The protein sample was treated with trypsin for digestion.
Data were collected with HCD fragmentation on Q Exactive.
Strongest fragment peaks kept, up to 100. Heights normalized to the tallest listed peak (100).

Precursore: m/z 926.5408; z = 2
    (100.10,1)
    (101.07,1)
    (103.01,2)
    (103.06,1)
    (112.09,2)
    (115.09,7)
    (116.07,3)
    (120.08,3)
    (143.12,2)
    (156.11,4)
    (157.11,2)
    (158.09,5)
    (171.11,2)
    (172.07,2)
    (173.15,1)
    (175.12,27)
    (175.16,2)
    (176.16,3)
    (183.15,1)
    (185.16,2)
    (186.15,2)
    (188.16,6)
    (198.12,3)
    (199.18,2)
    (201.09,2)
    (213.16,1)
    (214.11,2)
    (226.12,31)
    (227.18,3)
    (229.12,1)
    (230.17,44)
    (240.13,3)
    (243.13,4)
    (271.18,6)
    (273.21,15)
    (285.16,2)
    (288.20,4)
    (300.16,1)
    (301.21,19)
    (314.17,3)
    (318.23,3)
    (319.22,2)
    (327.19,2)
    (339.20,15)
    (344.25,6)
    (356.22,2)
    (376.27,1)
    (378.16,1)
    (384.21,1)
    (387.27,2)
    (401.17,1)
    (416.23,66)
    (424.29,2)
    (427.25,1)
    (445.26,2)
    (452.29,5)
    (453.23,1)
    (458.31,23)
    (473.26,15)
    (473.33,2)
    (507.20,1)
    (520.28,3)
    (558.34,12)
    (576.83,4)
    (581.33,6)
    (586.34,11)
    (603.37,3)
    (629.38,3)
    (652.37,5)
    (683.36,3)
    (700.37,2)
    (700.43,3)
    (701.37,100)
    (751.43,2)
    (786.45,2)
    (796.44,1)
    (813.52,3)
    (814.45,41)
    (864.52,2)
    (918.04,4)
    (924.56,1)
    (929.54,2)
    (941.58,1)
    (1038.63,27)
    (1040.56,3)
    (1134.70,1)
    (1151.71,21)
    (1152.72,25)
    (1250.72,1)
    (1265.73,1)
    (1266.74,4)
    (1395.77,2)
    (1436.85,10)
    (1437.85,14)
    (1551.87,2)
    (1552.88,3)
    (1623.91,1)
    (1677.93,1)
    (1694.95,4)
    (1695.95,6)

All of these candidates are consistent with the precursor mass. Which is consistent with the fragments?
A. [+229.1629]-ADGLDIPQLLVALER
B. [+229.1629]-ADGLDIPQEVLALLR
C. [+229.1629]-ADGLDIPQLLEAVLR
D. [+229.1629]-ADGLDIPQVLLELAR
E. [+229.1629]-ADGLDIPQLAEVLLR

C, that is, [+229.1629]-ADGLDIPQLLEAVLR.

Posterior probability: 0.99
Ions assigned: 101.07 (immonium Q), 112.09 (immonium R-NH3), 143.12 (internal GL-CO), 157.11 (y1-H2O+), 158.09 (y1-NH3+), 171.11 (internal GL), 175.12 (y1+), 185.16 (internal VL-CO), 198.12 (internal PQ-CO), 199.18 (internal LL-CO), 201.09 (internal EA), 213.16 (internal VL), 226.12 (internal PQ), 227.18 (internal LL), 229.12 (internal LD), 230.17 (tag ion), 243.13 (internal LE), 271.18 (y2-NH3+), 273.21 (a1+), 288.20 (y2+), 300.16 (internal EAV), 301.21 (b1+), 314.17 (internal LEA), 339.20 (internal IPQ), 356.22 (internal LLE), 387.27 (y3+), 401.17 (internal DGLD), 416.23 (b2+), 427.25 (internal LLEA), 445.26 (a3+), 452.29 (internal IPQL), 458.31 (y4+), 473.26 (b3+), 558.34 (a4+), 581.33 (internal PQLLE), 586.34 (b4+), 652.37 (internal PQLLEA), 683.36 (b5-H2O+), 700.43 (y6+), 701.37 (b5+), 786.45 (a6+), 796.44 (b6-H2O+), 813.52 (y7+), 814.45 (b6+), 924.56 (y8-NH3+), 941.58 (y8+), 1038.63 (y9+), 1151.71 (y10+), 1152.72 (y10+ isotope), 1265.73 (b10+), 1266.74 (y11+), 1436.85 (y13+), 1437.85 (y13+ isotope), 1551.87 (y14+), 1552.88 (y14+ isotope)